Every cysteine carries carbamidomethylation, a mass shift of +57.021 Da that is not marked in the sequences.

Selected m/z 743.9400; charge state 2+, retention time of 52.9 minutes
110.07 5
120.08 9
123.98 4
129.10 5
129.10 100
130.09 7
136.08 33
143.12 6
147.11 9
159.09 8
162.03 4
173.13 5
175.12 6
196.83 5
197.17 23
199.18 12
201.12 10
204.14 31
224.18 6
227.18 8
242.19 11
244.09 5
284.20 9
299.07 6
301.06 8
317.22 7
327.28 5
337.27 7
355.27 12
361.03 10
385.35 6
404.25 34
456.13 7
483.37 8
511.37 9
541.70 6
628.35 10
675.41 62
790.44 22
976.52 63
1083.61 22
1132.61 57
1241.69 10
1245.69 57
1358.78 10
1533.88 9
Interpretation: KILGVWDTAVSLGK - high
PTMs: none
Chemical formula: C69H115N17O19
Theoretical neutral mass: 1485.8555 Da
Precursor mass error: +6.7 ppm
Intensity explained: 74%
Bonds covered: 10 of 13
Protein match: Retroviral-like aspartic protease 1 (ASPRV1, Q53RT3)
Species: Homo sapiens
Residues whose order the peaks leave open: G4-V5, T8-V10
Annotated peaks: y(1)-H2O at 129.10, y(9) at 976.52, y(7) at 675.41, y(12) at 1245.69, y(11) at 1132.61, y(4) at 404.25, y(2) at 204.14, y(8) at 790.44, b(3) at 355.27, internal-IL-CO at 199.18, b(2) at 242.19, y(13) at 1358.78, internal-SL at 201.12, y(1) at 147.11, b(5) at 511.37, internal-ILG at 284.20, W immonium at 159.09, internal-IL at 227.18, a(5) at 483.37, y(3) at 317.22, y(1)-NH3 at 130.09, b(3)-H2O at 337.27, b(2)-H2O at 224.18, internal-SL-CO at 173.13, a(3) at 327.28

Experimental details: Sampled organism(s): Homo sapiens. The fragments were produced by HCD.